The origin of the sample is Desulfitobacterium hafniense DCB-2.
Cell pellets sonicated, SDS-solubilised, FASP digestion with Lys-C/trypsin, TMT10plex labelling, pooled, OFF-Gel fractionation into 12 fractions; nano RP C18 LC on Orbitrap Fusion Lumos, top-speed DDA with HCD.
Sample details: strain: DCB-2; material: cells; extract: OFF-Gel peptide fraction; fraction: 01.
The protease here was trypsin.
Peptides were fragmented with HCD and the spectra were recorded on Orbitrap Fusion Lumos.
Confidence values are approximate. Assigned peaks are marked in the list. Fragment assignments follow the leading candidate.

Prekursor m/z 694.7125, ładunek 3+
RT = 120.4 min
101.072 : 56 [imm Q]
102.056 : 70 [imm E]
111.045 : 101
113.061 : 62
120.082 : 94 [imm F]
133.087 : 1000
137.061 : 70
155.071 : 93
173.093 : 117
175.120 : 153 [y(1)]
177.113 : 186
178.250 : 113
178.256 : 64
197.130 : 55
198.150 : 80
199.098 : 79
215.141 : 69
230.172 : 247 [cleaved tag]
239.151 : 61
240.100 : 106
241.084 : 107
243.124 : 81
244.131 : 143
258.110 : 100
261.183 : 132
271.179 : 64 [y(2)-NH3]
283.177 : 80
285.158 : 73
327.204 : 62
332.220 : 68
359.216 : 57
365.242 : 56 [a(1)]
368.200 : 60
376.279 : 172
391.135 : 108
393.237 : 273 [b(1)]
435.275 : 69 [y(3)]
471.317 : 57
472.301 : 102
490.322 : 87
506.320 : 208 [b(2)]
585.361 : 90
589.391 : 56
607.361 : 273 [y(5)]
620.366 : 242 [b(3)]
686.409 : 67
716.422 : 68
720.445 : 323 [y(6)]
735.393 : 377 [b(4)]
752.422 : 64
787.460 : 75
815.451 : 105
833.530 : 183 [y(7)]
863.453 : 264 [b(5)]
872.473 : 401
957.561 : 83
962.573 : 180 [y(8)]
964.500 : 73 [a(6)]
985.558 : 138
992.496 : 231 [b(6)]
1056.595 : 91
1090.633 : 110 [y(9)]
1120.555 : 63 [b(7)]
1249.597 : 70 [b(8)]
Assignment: [TMT6plex]-YLNDQEQEILTAFIR, probability 0.99
PTMs: a TMT 6/10/11-plex tag on the N-terminus; Monoisotopic mass: 2081.0996 Da; Precursor mass error: +7.7 ppm; Explained intensity: 42%; Backbone bonds with an ion: 12 of 14; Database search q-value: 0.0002; From protein: Diguanylate cyclase (Dhaf_3290, B8G2F8); Neutral mass: 2081.116 Da